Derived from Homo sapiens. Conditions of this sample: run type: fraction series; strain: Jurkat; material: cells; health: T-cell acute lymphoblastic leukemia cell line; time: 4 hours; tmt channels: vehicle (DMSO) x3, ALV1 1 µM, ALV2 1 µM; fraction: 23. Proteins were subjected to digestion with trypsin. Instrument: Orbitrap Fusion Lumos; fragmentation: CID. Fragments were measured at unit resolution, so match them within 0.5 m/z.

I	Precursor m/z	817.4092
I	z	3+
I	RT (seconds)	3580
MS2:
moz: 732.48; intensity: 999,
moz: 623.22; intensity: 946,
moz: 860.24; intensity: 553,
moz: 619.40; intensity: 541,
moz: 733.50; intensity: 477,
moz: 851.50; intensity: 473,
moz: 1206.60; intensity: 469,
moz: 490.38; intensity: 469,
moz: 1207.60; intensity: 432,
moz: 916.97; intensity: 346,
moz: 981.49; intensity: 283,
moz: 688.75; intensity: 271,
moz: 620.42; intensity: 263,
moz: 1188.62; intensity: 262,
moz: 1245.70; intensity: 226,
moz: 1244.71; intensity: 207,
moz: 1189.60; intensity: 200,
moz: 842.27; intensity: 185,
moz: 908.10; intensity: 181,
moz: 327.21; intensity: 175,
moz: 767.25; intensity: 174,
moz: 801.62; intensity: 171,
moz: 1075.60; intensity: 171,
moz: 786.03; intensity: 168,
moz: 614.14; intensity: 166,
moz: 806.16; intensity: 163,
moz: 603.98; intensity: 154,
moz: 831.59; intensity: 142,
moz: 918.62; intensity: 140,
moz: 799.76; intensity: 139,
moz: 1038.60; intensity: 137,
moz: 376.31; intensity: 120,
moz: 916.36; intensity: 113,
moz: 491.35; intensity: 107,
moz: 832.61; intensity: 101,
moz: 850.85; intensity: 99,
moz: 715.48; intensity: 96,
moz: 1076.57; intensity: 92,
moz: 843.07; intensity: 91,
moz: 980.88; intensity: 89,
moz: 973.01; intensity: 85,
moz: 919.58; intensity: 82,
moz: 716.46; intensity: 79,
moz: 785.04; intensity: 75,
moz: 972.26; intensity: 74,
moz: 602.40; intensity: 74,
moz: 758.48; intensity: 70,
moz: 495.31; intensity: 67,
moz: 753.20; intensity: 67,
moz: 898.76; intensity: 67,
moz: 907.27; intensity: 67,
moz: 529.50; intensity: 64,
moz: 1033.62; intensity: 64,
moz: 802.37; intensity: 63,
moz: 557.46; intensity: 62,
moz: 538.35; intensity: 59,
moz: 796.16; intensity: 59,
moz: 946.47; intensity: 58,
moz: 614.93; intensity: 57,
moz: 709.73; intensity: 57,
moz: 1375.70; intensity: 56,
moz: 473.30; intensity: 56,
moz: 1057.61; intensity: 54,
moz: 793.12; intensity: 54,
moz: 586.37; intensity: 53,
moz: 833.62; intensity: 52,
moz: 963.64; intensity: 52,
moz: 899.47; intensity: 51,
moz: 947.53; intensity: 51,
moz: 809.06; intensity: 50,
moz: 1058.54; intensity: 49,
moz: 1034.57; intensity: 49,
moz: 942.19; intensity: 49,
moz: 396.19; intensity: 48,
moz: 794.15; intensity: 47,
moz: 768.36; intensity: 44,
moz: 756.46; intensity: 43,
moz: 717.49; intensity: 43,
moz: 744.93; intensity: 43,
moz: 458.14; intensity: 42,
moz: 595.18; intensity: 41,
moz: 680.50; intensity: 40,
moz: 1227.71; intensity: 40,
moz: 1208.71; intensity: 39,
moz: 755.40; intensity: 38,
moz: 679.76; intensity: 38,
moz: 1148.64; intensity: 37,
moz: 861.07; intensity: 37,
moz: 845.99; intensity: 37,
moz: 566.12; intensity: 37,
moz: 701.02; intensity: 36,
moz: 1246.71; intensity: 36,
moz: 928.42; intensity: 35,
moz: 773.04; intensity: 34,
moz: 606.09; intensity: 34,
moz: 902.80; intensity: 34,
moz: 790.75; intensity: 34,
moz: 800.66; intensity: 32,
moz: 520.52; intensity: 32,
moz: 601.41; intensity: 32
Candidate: ENDK(+229.16)TEEMPNDSVLENK(+229.16)
Reliability: very high, 99%
Next best: none
Mods: a TMT 6/10/11-plex tag on K4 and a TMT 6/10/11-plex tag on K17 | Chemical formula: C96[13C]8H170N24[15N]2O39S | Precursor mass error: +0.4 ppm | Bond coverage: 10 of 16 | Measured neutral mass: 2449.206 Da | Residues whose order the peaks leave open: E1-E6, P9-N10
Marked peaks: 376.31 -> y_1; 490.38 -> y_2; 619.40 -> y_3; 732.48 -> y_4; 831.59 -> y_5; 918.62 -> y_6; 1033.62 -> y_7; 1244.71 -> y_9; 623.22 -> y_9^2; 1375.70 -> y_10; 688.75 -> y_10^2; 946.47 -> b_6; 1075.60 -> b_7; 1206.60 -> b_8; 603.98 -> b_8^2; 767.25 -> b_11^2; 860.24 -> b_13^2; 916.36 -> b_14^2; 980.88 -> b_15^2; 473.30 -> y_2-17; 601.41 -> y_3-18; 602.40 -> y_3-17; 715.48 -> y_4-17; 1227.71 -> y_9-17; 1057.61 -> b_7-18; 1188.62 -> b_8-18; 801.62 -> b_12-18^2; 850.85 -> b_13-18^2; 491.35 -> y_2 13C; 620.42 -> y_3 13C; 733.50 -> y_4 13C; 919.58 -> y_6 13C; 1034.57 -> y_7 13C; 1076.57 -> b_7 13C; 1189.60 -> b_8-18 13C; 1207.60 -> b_8 13C